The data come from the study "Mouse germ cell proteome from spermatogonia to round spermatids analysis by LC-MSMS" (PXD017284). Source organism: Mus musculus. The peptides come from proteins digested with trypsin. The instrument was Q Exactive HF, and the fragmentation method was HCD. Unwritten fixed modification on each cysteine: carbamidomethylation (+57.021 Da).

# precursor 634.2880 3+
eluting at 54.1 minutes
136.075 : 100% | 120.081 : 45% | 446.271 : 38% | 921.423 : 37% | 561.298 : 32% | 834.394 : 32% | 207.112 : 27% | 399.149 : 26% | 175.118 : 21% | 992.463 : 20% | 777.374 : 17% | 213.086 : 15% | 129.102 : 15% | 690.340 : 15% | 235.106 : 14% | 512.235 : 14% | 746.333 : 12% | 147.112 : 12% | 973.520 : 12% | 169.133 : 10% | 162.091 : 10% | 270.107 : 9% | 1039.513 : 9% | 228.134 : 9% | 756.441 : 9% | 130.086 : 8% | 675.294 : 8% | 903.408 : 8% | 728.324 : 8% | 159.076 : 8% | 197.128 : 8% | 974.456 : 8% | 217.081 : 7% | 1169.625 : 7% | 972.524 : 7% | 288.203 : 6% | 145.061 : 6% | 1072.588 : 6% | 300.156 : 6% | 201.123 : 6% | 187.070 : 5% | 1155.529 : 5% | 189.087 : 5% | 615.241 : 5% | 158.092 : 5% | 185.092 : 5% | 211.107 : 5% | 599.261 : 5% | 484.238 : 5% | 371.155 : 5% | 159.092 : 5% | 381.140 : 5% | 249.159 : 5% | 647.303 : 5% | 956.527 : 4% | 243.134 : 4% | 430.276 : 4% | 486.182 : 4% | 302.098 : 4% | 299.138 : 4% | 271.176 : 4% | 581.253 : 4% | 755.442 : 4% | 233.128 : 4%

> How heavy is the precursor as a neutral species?
1899.842 Da, from (m/z − 1.00728) × 3.

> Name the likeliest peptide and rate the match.
1. FSPDGELYASGSEDGTLR	very strong, 99%

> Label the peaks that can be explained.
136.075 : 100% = imm. Y | 120.081 : 45% = imm. F | 446.271 : 38% = y(4) | 921.423 : 37% = y(9) | 561.298 : 32% = y(5) | 834.394 : 32% = y(8) | 207.112 : 27% = a(2) | 399.149 : 26% = internal PDGE | 175.118 : 21% = y(1) | 992.463 : 20% = y(10) | 777.374 : 17% = y(7) | 213.086 : 15% = internal PD | 129.102 : 15% = unknown | 690.340 : 15% = y(6) | 235.106 : 14% = b(2) | 512.235 : 14% = internal PDGEL | 746.333 : 12% = b(7) | 147.112 : 12% = unknown | 973.520 : 12% = unknown | 169.133 : 10% = unknown | 162.091 : 10% = unknown | 270.107 : 9% = internal PDG | 1039.513 : 9% = unknown | 228.134 : 9% = unknown | 756.441 : 9% = unknown | 130.086 : 8% = unknown | 675.294 : 8% = internal PDGELY | 903.408 : 8% = y(9)-H2O | 728.324 : 8% = b(7)-H2O | 159.076 : 8% = internal AS | 197.128 : 8% = unknown | 974.456 : 8% = y(10)-H2O | 217.081 : 7% = internal SE | 1169.625 : 7% = unknown | 972.524 : 7% = unknown | 288.203 : 6% = y(2) | 145.061 : 6% = internal SG | 1072.588 : 6% = unknown | 300.156 : 6% = internal GEL | 201.123 : 6% = unknown | 187.070 : 5% = internal GE | 1155.529 : 5% = y(11) | 189.087 : 5% = internal SE-CO | 615.241 : 5% = b(6)-H2O | 158.092 : 5% = y(1)-NH3 | 185.092 : 5% = internal SP | 211.107 : 5% = unknown | 599.261 : 5% = unknown | 484.238 : 5% = unknown | 371.155 : 5% = unknown | 159.092 : 5% = unknown | 381.140 : 5% = unknown | 249.159 : 5% = unknown | 647.303 : 5% = unknown | 956.527 : 4% = unknown | 243.134 : 4% = internal EL | 430.276 : 4% = unknown | 486.182 : 4% = unknown | 302.098 : 4% = internal DGE | 299.138 : 4% = unknown | 271.176 : 4% = y(2)-NH3 | 581.253 : 4% = unknown | 755.442 : 4% = unknown | 233.128 : 4% = unknown

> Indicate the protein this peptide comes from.
Serine-threonine kinase receptor-associated protein (Strap, Q9Z1Z2), residues 273 to 290.

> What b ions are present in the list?
b2 and b7.

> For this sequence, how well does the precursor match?
Taking 634.2902 as the calculated m/z, the error equals -3.4 ppm.

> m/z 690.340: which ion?
The peak at m/z 690.340 is assigned to y(6), which represents the last 6 residues (EDGTLR), charge 1+.